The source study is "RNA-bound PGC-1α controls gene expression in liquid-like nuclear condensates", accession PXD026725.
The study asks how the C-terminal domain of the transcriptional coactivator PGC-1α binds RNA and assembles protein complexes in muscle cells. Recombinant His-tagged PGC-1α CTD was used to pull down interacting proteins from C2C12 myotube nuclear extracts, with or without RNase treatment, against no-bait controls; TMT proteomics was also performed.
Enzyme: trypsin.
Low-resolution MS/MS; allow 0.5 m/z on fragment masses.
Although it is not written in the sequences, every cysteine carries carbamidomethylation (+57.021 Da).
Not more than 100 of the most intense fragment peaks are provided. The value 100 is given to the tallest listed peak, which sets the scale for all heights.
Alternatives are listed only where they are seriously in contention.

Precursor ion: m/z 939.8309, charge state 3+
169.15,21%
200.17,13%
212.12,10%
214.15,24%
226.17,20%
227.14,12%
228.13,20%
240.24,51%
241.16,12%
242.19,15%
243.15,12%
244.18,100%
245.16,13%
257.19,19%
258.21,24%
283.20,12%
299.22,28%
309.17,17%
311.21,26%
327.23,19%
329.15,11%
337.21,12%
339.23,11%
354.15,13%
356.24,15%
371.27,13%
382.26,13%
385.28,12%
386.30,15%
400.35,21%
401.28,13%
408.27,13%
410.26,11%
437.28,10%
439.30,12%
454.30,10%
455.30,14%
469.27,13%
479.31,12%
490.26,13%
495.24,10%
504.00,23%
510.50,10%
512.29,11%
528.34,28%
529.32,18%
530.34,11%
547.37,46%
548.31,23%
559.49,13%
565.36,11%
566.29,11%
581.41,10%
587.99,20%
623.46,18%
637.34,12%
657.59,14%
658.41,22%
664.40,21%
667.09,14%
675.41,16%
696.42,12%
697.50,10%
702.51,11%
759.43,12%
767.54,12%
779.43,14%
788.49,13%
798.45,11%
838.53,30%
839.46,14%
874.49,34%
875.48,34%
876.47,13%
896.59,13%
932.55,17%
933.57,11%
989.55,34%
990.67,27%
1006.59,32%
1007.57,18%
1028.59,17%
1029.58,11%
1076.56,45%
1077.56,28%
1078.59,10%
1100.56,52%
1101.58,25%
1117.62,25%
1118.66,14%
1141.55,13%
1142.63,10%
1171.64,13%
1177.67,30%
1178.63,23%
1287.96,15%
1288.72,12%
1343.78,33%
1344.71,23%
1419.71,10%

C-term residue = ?
Lysine (K)

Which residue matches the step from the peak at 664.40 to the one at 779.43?
The gap is 115.03, which matches aspartate (D), residue mass 115.03.

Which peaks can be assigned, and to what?
y2-H2O: 226.17
b2-H2O: 240.24
y2: 244.18
b2: 258.21
b3-H2O: 311.21
b3: 329.15
b4-H2O: 382.26
y8^2: 454.30
b11^2: 504.00
b5: 528.34
b13^2: 587.99
b14^2: 623.46
y6: 664.40
b15^2: 667.09
b7: 696.42
b16^2: 702.51
b8: 767.54
y7: 779.43
b9: 838.53
b9 M+1: 839.46
b11-NH3: 989.55
b11: 1006.59
b11 M+1: 1007.57
y10-NH3: 1100.56
y10-NH3 M+1: 1101.58
y10: 1117.62
y10 M+1: 1118.66
b27^2: 1287.96
y12: 1343.78
y12 M+1: 1344.71

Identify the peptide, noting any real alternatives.
KEAAKPAAAPAPAASAAPEPLKDSAFDPK (prob. 0.98)

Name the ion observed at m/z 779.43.
m/z 779.43 is assigned as y7, that is, the last 7 residues (DSAFDPK), charge 1+.

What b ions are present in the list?
b2, b3, b5, b7, b8, b9, b11, b13, b14, b15, b16 and b27.